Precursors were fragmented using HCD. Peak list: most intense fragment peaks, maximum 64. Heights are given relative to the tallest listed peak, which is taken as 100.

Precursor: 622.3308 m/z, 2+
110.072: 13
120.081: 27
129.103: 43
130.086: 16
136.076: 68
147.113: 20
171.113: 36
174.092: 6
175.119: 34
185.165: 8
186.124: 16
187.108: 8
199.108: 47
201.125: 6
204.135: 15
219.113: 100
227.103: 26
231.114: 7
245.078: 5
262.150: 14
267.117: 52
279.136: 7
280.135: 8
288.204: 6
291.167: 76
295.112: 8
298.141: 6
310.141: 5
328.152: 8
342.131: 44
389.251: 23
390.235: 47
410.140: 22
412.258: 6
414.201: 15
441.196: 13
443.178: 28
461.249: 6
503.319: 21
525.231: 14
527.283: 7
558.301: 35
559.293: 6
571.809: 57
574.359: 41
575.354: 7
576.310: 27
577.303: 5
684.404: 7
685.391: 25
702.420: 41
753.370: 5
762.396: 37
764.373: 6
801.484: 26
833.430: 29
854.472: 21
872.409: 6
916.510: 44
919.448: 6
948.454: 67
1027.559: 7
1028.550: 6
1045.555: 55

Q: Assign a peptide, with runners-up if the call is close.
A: TPEDVQALVSGK - firm

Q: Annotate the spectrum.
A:
  291.17 y3
  571.81 y11^2+
  1045.56 y10
  199.11 b2
  390.24 y4
  342.13 int PED
  916.51 y9
  129.10 y1-H2O
  574.36 y6
  702.42 y7
  171.11 a2
  443.18 b4
  801.48 y8
  227.10 int PE
  685.39 y7-NH3
  503.32 y5
  147.11 y1
  186.12 y2-H2O
  130.09 y1-NH3
  204.14 y2
  414.20 int DVQA
  441.20 int PEDV
  328.15 b3
  187.11 y2-NH3
  684.40 y7-H2O
  412.26 int VQAL
  310.14 b3-H2O
  245.08 int ED

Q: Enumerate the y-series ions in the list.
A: y1, y2, y3, y4, y5, y6, y7, y8, y9, y10 and y11.

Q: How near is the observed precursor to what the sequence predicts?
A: The theoretical m/z is 622.3301, which gives an error of +1.2 ppm.